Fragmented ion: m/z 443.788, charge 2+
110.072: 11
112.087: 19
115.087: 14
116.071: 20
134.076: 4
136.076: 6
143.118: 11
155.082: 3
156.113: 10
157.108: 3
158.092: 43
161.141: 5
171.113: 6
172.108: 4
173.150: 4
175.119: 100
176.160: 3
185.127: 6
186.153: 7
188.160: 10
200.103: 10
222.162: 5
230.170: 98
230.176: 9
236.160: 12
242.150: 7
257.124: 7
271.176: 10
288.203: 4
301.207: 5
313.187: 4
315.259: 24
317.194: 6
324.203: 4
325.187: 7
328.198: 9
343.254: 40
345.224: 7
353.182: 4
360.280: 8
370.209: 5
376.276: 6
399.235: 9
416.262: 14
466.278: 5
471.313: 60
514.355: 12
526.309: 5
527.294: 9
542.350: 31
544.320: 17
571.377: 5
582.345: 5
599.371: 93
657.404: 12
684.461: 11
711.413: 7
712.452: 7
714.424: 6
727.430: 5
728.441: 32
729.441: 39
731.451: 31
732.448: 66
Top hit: (tmt)-LAGAGLR
Estimated confidence: low
Other candidates: (tmt)-LAGALGR (very low)
Two adjacent residues could be the other way round.
Explained peaks, assuming the first: 112.087 immonium R-NH3, 143.118 internal-GL-CO, 157.108 y1-H2O, 158.092 y1-NH3, 171.113 internal-GL, 175.119 y1, 200.103 internal-AGA, 230.170 whole tag, 242.150 internal-AGL, 257.124 internal-AGAG, 271.176 y2-NH3, 288.203 y2, 315.259 a1, 328.198 y3-NH3, 343.254 b1, 345.224 y3, 399.235 y4-NH3, 416.262 y4, 471.313 b3, 514.355 a4, 527.294 y6-NH3, 542.350 b4, 544.320 y6, 571.377 a5, 599.371 b5, 684.461 a6, 712.452 b6

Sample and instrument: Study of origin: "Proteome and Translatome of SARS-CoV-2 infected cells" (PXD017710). Taxon: Homo sapiens. The sample: run type: fraction series; material: cells; fraction: 5. Digestion was done with trypsin. Spectra were recorded on Q Exactive HF using HCD fragmentation.